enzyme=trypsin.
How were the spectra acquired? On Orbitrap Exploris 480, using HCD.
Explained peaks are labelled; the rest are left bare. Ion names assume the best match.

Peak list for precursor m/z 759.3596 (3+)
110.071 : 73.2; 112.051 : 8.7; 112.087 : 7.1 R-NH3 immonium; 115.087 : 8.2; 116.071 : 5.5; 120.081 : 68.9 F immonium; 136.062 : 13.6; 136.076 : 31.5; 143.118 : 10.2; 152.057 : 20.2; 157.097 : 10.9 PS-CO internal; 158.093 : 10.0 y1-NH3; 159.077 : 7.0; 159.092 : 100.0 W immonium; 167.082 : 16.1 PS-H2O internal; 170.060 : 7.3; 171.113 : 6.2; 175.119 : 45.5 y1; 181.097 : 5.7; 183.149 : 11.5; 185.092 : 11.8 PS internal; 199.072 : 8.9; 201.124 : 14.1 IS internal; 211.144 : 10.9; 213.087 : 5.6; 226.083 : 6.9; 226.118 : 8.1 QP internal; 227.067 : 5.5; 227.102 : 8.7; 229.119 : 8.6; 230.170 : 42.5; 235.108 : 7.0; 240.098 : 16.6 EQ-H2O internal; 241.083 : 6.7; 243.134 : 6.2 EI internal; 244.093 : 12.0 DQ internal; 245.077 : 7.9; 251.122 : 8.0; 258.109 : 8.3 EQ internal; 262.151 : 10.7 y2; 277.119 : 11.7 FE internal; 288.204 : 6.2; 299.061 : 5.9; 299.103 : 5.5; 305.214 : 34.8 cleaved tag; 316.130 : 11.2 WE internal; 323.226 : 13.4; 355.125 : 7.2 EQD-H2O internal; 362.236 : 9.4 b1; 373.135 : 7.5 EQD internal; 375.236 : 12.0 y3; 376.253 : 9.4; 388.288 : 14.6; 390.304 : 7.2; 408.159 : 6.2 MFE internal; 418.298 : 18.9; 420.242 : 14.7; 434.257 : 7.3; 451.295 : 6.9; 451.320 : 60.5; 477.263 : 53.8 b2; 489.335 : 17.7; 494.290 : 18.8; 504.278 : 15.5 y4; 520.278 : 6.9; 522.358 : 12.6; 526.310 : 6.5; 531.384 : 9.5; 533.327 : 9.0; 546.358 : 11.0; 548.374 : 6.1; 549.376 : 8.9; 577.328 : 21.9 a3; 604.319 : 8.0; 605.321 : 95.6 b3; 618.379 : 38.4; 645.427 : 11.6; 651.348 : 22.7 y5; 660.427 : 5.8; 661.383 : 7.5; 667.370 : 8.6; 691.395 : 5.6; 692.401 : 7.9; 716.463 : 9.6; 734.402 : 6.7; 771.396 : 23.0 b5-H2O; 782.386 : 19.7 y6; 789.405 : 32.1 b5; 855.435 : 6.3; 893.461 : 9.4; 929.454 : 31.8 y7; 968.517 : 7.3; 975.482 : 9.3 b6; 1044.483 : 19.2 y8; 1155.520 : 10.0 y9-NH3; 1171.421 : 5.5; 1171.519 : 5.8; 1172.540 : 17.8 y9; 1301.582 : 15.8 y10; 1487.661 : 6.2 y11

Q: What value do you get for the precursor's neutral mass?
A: Evaluating 3 × (m/z − 1.00728) gives 2275.057 Da.

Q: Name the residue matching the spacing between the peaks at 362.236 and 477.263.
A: A gap of 115.027 fits aspartate (D), residue mass 115.027.

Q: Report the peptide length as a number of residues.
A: It has 16 residues.

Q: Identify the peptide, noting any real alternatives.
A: (+304.21)-GDQPSWEQDFMFEISR
ID confidence: 0.99